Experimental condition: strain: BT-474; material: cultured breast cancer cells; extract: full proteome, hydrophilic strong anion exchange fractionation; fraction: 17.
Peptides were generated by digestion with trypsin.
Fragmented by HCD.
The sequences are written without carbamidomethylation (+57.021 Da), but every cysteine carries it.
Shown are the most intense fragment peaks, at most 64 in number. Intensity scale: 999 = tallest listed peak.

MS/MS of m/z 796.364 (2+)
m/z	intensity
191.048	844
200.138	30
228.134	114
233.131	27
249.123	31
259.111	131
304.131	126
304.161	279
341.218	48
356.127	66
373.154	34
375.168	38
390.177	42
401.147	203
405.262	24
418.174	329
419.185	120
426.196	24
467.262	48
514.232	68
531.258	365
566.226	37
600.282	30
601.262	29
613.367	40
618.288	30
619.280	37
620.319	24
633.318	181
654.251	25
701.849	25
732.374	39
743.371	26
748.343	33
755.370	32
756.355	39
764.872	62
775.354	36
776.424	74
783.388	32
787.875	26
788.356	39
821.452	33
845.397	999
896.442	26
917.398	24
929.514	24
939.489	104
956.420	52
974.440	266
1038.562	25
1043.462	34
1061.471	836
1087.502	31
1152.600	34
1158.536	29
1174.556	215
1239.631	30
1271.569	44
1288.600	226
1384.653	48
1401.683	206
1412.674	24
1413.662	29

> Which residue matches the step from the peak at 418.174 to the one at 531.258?
Observed 113.084, residue mass 113.084, matched to leucine or isoleucine (L/I).

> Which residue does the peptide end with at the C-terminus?
Arginine (R).

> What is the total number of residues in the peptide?
A total of 13 residues.

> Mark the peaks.
- b1+, 191.05
- int IN-CO, 200.14
- int IN, 228.13
- b2+, 304.13
- y2+, 304.16
- int INL, 341.22
- a3+, 390.18
- b3-NH3+, 401.15
- b3+, 418.17
- y3+, 419.19
- b4-CH4SO+, 467.26
- b4-NH3+, 514.23
- b4+, 531.26
- b5-H2O+, 600.28
- b5-NH3+, 601.26
- b5+, 618.29
- y5+, 633.32
- y6+, 748.34
- y7+, 845.40
- y8-H2O+, 956.42
- y8+, 974.44
- y9-H2O+, 1043.46
- y9+, 1061.47
- y10+, 1174.56
- y11+, 1288.60
- y12-NH3+, 1384.65
- y12+, 1401.68

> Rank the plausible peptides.
#1 (carb)-M(ox)INLSEPDTIDER: 99%

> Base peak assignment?
m/z 845.397 represents y7+, namely the last 7 residues (PDTIDER), charge 1+.

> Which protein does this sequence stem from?
Plastin-1 (PLS1, Q14651), residues 168 to 180.

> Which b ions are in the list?
b1, b2, b3, b4 and b5.